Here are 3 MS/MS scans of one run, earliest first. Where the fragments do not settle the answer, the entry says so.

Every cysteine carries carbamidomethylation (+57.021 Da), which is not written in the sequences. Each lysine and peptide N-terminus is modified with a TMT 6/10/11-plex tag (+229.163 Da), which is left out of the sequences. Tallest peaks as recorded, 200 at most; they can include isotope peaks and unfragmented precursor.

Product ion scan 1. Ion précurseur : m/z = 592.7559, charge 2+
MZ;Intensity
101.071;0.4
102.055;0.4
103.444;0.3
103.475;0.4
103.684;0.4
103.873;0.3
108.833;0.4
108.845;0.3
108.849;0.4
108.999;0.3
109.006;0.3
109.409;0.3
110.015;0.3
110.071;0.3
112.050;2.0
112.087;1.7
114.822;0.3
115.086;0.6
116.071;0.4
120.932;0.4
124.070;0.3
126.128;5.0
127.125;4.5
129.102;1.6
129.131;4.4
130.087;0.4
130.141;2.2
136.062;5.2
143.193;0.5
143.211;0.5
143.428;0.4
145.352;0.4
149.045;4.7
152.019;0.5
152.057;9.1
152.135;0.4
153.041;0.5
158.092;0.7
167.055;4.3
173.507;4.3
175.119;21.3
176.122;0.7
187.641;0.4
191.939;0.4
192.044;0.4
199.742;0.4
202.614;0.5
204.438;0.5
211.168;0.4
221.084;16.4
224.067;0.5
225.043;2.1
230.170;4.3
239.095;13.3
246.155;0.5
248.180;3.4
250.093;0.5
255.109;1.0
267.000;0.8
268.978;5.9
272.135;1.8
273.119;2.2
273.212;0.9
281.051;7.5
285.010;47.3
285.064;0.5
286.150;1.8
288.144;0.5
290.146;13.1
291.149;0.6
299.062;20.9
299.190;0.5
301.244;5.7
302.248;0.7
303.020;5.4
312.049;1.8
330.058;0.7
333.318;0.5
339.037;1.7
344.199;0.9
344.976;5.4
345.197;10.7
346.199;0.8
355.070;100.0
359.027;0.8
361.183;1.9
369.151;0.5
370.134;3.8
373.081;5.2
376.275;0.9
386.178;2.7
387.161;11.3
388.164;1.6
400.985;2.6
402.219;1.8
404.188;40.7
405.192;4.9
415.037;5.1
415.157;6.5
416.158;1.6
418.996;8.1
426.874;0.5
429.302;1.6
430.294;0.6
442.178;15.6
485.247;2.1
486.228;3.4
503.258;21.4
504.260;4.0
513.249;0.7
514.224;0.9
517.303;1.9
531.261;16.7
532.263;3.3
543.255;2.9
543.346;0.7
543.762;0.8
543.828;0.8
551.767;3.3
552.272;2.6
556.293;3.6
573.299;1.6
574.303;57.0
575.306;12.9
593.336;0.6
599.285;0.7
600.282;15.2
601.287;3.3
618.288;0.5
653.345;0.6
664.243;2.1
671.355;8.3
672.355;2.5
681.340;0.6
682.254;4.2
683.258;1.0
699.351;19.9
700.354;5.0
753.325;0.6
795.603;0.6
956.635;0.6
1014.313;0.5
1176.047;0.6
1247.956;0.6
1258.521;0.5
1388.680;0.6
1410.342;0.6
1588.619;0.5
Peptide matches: unidentified

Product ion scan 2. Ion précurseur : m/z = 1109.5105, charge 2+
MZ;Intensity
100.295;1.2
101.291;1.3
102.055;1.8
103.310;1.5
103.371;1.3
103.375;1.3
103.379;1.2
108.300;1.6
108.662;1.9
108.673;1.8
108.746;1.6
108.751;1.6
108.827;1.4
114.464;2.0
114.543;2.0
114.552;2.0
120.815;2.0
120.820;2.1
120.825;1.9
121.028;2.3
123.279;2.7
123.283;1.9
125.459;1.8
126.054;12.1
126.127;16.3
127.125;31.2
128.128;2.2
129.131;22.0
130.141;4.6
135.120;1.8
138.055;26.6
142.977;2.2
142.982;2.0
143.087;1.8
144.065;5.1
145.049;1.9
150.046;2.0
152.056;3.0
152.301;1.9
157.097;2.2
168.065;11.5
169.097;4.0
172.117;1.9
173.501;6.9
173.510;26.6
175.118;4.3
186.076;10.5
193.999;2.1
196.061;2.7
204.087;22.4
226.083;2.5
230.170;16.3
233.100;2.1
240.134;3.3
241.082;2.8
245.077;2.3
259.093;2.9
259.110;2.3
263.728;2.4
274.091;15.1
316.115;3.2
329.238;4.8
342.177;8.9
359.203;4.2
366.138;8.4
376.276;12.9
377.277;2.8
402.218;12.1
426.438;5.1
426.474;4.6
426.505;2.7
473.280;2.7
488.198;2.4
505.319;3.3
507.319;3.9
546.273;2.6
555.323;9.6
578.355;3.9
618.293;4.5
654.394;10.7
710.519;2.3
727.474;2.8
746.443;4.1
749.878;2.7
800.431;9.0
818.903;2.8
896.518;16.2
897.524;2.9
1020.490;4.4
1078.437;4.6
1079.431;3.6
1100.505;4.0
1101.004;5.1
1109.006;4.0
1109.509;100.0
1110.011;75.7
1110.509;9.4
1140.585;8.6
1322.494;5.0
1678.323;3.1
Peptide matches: {"GDSESEEDEDLEVPVPSR": "90%"}
Theoretical neutral mass: 2217.0124 Da
Mass error: -2.7 ppm
Cleavages seen: 8 of 17
Fragment assignments: 1109.509 -> precursor++, 1110.011 -> precursor++ isotope, 127.125 -> reporter, 129.131 -> reporter, 230.170 -> cleaved tag, 126.127 -> reporter, 896.518 -> y8, 402.218 -> b2, 654.394 -> y6, 555.323 -> y5, 1110.509 -> precursor++ 2nd isotope, 342.177 -> y3-NH3, 1140.585 -> y10, 1101.004 -> precursor-H2O++ isotope, 1322.494 -> b10, 1078.437 -> b8, 130.141 -> reporter, 618.293 -> b4, 175.118 -> y1, 359.203 -> y3, 1100.505 -> precursor-H2O++, 1079.431 -> b8 isotope, 897.524 -> y8 isotope, 128.128 -> reporter, 102.055 -> immonium E

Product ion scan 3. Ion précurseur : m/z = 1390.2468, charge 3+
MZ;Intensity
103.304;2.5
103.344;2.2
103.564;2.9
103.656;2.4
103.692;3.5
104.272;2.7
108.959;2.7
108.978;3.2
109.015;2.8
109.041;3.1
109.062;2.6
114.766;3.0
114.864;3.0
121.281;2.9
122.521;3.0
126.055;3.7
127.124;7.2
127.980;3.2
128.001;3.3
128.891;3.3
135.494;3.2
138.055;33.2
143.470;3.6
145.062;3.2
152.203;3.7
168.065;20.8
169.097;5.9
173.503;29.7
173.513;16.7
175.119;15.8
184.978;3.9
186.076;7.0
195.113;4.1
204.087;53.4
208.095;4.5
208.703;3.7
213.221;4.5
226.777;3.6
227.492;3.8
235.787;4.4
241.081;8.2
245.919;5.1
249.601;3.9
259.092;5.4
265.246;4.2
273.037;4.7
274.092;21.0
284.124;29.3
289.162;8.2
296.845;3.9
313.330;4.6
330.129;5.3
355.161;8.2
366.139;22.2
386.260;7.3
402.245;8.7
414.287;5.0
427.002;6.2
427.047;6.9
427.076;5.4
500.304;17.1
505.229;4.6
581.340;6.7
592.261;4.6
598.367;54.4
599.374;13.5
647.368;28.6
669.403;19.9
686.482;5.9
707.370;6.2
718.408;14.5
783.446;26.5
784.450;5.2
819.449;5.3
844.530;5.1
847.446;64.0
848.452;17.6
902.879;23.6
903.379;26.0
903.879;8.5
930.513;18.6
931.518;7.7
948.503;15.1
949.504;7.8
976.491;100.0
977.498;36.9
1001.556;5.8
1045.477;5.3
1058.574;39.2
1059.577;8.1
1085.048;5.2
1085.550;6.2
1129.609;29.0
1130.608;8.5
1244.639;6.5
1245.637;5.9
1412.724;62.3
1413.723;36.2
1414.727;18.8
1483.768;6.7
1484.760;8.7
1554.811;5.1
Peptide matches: {"GVNFAEEPM[Oxidation]QS[Phospho]DS[Phospho]EDGEEEEAAPADAGAFNAPVINR": "99%"}
Theoretical neutral mass: 4167.7133 Da
Mass error: +1.3 ppm
Cleavages seen: 20 of 35
Fragment assignments: 976.491 -> b7, 847.446 -> b6, 1412.724 -> y14, 598.367 -> y5, 1058.574 -> y10, 977.498 -> b7 isotope, 1413.723 -> y14 isotope, 284.124 -> internal PAD, 1129.609 -> y11, 647.368 -> b4, 783.446 -> y7, 669.403 -> y6, 1414.727 -> y14 2nd isotope, 930.513 -> y8, 848.452 -> b6 isotope, 500.304 -> b3, 175.119 -> y1, 948.503 -> a7, 718.408 -> b5, 599.374 -> y5 isotope, 402.245 -> y3, 1484.760 -> y15 isotope, 1130.608 -> y11 isotope, 289.162 -> y2, 241.081 -> internal EE-H2O, 355.161 -> internal APAD, 1059.577 -> y10 isotope, 949.504 -> a7 isotope, 931.518 -> y8 isotope, 386.260 -> b2, 127.124 -> reporter, 1483.768 -> y15, 581.340 -> y5-NH3, 1244.639 -> y12, 1245.637 -> y12 isotope, 169.097 -> internal AP, 1001.556 -> y9, 259.092 -> internal EE, 330.129 -> internal AEE, 784.450 -> y7 isotope, 1554.811 -> y16

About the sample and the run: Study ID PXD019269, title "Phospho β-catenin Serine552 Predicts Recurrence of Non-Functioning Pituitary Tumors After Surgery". Biological source: Homo sapiens. Phosphoproteomic comparison of non-functioning pituitary neuroendocrine tumours grouped as non-invasive/non-recurrent, invasive and recurrent, aiming to find phosphorylation markers of recurrence after surgery. Tumour lysates were pooled per subgroup, TMT 4-plex labelled, combined, fractionated into 12 fractions and each fraction run in duplicate. The sample: material: pituitary tumour tissue; clinical group: non-functioning pituitary tumour; extract: TiO2 phosphopeptide enrichment; tmt channels: non-invasive/non-recurrent (126), invasive (127, 129), recurrent (130); fraction: bRPLC fraction 7. The enzyme used for digestion was trypsin. How were the spectra acquired? On LTQ Orbitrap, using HCD.